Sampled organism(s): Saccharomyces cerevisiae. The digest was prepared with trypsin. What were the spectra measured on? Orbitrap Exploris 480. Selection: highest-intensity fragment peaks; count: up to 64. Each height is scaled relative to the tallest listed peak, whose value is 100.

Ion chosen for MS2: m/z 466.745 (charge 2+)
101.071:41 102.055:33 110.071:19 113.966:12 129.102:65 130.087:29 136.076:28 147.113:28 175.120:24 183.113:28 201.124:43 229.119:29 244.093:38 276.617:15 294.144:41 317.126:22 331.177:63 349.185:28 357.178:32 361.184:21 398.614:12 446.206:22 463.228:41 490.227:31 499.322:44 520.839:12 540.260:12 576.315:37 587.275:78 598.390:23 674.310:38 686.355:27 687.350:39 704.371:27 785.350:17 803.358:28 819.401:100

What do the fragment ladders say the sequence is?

Charge 2+ and m/z 466.745 put the neutral mass of the precursor at 931.475 Da.

y series from the C-terminal end, starting value H2O + H+ (19.018):
y1 147.113: +128.095 = K
y? 349.185: +202.072 = a gap that could be A + M, or D + S
y? 463.228: +114.043 = N
y? 576.315: +113.087 = L/I
y? 704.371: +128.056 = Q
y? 819.401: +115.030 = D
From the last y ion to the whole peptide (MH+): 113.08 = L/I

b series, reading in from the N-terminus, initial value a proton (1.007):
b2 229.119: +228.112 = a gap that could be D + L/I, or E + V, or M + P
b3 357.178: +128.059 = Q

What the steps support is LDQLN[202.072 Da]K; they leave the rest open. Read L as L or I.

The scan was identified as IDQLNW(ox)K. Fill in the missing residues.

- W(ox): calculated 202.074, observed 202.072
Its calculated mass is 931.476 Da, and the precursor gives 931.475.

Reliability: fairly high
Marked peaks: immonium Q (101.071), y1-H2O+ (129.102), y1-NH3+ (130.087), y1+ (147.113), a2+ (201.124), b2+ (229.119), y2-H2O+ (331.177), y2+ (349.185), b3+ (357.178), y3-NH3+ (446.206), y3+ (463.228), y4+ (576.315), y5-NH3+ (687.350), y5+ (704.371), y6+ (819.401)